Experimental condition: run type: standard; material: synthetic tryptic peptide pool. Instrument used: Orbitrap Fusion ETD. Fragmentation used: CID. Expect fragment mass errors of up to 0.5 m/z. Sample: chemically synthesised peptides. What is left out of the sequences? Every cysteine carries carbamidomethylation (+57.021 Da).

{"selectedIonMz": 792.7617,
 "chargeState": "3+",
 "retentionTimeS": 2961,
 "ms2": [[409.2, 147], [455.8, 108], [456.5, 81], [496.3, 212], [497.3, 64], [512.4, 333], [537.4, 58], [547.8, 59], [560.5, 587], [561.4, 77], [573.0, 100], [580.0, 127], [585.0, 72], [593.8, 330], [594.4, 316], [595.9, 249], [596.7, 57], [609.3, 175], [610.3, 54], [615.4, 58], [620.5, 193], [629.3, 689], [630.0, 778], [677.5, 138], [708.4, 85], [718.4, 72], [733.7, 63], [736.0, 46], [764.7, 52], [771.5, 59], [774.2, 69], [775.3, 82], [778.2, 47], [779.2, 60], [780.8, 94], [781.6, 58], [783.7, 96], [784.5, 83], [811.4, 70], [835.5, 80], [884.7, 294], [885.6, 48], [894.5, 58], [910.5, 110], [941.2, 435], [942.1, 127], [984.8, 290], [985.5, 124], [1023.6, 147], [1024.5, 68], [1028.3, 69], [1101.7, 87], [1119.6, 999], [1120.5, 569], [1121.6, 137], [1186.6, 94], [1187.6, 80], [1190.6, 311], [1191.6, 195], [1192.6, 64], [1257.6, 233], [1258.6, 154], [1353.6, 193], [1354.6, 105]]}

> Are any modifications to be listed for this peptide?
No, there is none to report.

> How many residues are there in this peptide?
Its length is 22 residues.

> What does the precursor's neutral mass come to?
2375.263 Da, which is the difference m/z − 1.00728 multiplied by 3.

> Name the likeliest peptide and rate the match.
SSRPAALQVLYAPQDAVLSSFR
Chance of being right: 99%
Lower-ranked matches: none in contention

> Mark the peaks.
409.2: y3 | 455.8: b9²⁺ | 496.3: y4 | 497.3: y4 13C | 512.4: b10²⁺ | 560.5: y10²⁺ | 585.0: b11-H2O²⁺ | 593.8: b11²⁺ | 595.9: y11²⁺ | 609.3: y5 | 610.3: y5 13C | 620.5: b12-H2O²⁺ | 629.3: b12²⁺ | 677.5: y12²⁺ | 708.4: y6 | 783.7: y14²⁺ | 811.4: b8 | 884.7: b17²⁺ | 894.5: y8 | 910.5: b9 | 941.2: b18²⁺ | 984.8: b19²⁺ | 1023.6: b10 | 1024.5: b10 13C | 1028.3: b20²⁺ | 1101.7: y20²⁺ or b21²⁺ | 1119.6: y10 | 1120.5: y10 13C | 1186.6: b11 | 1187.6: b11 13C | 1190.6: y11 | 1191.6: y11 13C | 1257.6: b12 | 1258.6: b12 13C | 1353.6: y12 | 1354.6: y12 13C

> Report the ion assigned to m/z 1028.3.
You are looking at b20²⁺ at m/z 1028.3, which corresponds to the first 20 residues (SSRPAALQVLYAPQDAVLSS), charge 2+.

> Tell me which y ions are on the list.
y3, y4, y5, y6, y8, y10, y11, y12 and y14.